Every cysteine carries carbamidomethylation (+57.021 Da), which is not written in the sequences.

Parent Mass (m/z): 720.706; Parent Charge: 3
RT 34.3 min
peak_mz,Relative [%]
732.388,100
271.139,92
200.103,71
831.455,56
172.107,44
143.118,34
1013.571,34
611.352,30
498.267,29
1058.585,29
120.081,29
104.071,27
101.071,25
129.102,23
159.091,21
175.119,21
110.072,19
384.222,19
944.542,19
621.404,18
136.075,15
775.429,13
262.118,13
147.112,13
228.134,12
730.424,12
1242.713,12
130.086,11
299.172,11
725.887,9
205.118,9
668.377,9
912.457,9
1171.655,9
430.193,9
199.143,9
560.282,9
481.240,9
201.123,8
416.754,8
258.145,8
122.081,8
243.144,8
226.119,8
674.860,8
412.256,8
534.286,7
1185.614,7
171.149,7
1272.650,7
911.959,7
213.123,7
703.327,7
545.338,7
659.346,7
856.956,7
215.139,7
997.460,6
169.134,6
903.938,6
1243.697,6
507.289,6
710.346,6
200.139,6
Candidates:
* FNWYVDGVEVHNAKTKPR | probable, 90%
PTMs: none | Chemical formula: C99H146N28O27 | Calculated mass: 2159.0912 Da | Share of listed intensity explained: 14% | Observed mass: 2159.096 Da | Residues whose order the peaks leave open: F1-N2, G7-P17
Fragment assignments:
175.119: y(1)
668.377: y(12)^2
725.887: y(13)^2
775.429: y(14)^2
856.956: y(15)^2
262.118: b(2)
110.072: H immonium
120.081: F immonium
136.075: Y immonium
159.091: W immonium

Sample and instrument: Enzyme: trypsin. The experiment used Q Exactive HF-X as its mass spectrometer.